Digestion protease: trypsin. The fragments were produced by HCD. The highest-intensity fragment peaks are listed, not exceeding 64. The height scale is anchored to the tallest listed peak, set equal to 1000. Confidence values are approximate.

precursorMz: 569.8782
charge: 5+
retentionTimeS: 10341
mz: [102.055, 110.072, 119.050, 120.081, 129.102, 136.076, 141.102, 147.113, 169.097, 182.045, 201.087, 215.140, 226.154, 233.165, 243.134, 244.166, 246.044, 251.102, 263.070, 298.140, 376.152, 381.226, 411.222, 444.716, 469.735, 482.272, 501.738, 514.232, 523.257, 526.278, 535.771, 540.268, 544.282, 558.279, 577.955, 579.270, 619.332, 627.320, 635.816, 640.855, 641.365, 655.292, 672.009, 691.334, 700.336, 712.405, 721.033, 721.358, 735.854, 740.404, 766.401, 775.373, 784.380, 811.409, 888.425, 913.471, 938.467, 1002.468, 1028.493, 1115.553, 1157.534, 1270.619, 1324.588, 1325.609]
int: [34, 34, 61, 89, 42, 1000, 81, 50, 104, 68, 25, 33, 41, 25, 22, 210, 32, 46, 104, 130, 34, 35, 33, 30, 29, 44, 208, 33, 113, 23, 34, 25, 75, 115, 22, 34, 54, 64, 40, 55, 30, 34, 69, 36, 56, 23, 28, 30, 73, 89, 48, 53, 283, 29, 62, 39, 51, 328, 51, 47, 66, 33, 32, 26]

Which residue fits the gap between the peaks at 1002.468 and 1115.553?
The separation is 113.085, consistent with leucine or isoleucine (L/I) at residue mass 113.084.

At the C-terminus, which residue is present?
Residue: lysine (K).

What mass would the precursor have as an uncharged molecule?
Take the m/z, subtract 1.00728, multiply what remains by 5, and you get 2844.355 Da.

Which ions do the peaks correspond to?
| m/z | ion |
|---|---|
| 102.055 | imm(E) |
| 110.072 | imm(H) |
| 120.081 | imm(F) |
| 129.102 | y1-H2O |
| 136.076 | imm(Y) |
| 141.102 | int(PA-CO) |
| 147.113 | y1 |
| 169.097 | int(PA) |
| 201.087 | int(AE) |
| 215.140 | int(EL-CO) |
| 226.154 | y2-H2O |
| 243.134 | int(EL) |
| 244.166 | y2 |
| 263.070 | b2 |
| 298.140 | int(PAE) |
| 376.152 | b3 |
| 381.226 | y3 |
| 411.222 | int(PAEL) |
| 444.716 | b8^2 |
| 482.272 | y4 |
| 501.738 | b9^2 |
| 523.257 | y13^3 |
| 540.268 | int(PAELE) |
| 558.279 | b10^2 |
| 579.270 | y9^2 |
| 619.332 | y5 |
| 635.816 | y10^2 |
| 655.292 | int(PAELED) |
| 691.334 | y11-H2O^2 |
| 700.336 | y11^2 |
| 735.854 | y12^2 |
| 766.401 | y6 |
| 775.373 | y13-H2O^2 |
| 784.380 | y13^2 |
| 888.425 | b8 |
| 913.471 | y7 |
| 938.467 | b9-CH4SO |
| 1002.468 | b9 |
| 1028.493 | y8 |
| 1115.553 | b10 |
| 1157.534 | y9 |
| 1270.619 | y10 |

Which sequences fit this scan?
DM[Oxidation]IIRGGENIYPAELEDFFHTHPK - very strong

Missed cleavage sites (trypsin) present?
After R5; 1 in total.

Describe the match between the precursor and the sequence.
The calculated m/z is 569.8781, so the error is +0.2 ppm.

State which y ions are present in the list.
y1, y2, y3, y4, y5, y6, y7, y8, y9, y10, y11, y12 and y13.

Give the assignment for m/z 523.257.
m/z 523.257 represents y13^3, namely the last 13 residues (PAELEDFFHTHPK), charge 3+.